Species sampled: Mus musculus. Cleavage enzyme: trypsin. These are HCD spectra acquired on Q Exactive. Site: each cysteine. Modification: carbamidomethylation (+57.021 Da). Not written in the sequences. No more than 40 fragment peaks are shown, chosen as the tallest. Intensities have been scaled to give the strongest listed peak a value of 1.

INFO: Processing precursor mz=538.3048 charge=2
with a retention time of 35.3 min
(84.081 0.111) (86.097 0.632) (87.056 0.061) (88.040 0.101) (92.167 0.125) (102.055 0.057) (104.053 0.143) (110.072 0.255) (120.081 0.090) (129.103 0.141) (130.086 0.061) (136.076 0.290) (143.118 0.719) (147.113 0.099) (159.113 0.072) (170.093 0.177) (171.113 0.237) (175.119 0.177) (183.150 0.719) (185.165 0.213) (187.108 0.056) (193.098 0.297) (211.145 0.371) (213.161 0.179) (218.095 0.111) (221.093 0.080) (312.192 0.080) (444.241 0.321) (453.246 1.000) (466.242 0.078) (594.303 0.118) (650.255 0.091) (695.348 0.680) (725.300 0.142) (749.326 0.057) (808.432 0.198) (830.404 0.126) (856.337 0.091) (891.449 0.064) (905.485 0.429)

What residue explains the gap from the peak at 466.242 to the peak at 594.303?
Gap: 128.061 | Match: glutamine (Q) | Residue mass: 128.059

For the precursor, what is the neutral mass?
In daltons, 1074.595, from (m/z − 1.00728) × 2.

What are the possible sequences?
AVPLTQYQR (firm)

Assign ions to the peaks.
immonium L/I: 86.097
immonium Y: 136.076
a2: 143.118
b2: 171.113
y1: 175.119
internal-PL-CO: 183.150
internal-PL: 211.145
internal-PLT: 312.192
y7-H2O++: 444.241
y7++: 453.246
y3: 466.242
y4: 594.303
y5: 695.348
y6: 808.432
y7: 905.485